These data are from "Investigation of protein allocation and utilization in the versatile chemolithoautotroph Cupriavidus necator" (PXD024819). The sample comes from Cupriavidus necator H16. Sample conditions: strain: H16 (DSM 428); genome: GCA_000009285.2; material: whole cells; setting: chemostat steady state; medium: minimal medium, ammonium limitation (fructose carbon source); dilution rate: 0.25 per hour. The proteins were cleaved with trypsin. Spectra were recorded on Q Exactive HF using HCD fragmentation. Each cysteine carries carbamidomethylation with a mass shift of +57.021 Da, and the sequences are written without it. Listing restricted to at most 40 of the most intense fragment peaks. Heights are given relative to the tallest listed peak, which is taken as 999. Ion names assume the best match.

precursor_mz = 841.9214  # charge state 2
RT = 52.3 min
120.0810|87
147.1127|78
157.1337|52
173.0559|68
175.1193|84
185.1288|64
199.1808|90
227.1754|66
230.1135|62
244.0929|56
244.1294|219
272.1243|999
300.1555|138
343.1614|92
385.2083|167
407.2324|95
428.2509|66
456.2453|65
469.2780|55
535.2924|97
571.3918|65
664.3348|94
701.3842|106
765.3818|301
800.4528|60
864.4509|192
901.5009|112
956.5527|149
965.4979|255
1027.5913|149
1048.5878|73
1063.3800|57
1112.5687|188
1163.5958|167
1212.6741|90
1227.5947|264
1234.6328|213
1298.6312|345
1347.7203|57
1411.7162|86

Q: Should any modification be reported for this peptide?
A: The answer is yes: oxidation on M13.

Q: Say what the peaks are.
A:
  147.1127 y1
  407.2324 y3
  535.2924 y4
  664.3348 y5
  765.3818 y6
  864.4509 y7
  965.4979 y8
  1112.5687 y9
  1227.5947 y10
  1298.6312 y11
  1411.7162 y12
  173.0559 b2
  272.1243 b3
  385.2083 b4
  456.2453 b5
  701.3842 y6-CH4SO
  800.4528 y7-CH4SO
  901.5009 y8-CH4SO
  1163.5958 y10-CH4SO
  1234.6328 y11-CH4SO
  1347.7203 y12-CH4SO
  244.1294 a3
  428.2509 a5
  157.1337 int IA-CO
  185.1288 int IA
  300.1555 int IAD
  120.0810 Imm-F

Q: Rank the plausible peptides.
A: DGVIADFTVTEQM[Oxidation]LK, probability 0.99
Looks chimeric with: LLDQGQAGDNVGLLLR, 2+, precursor 841.47. Ions: y1 175.1193, b2 227.1754, y5 571.3918, y9 956.5527, y10 1027.5913, y12 1212.6741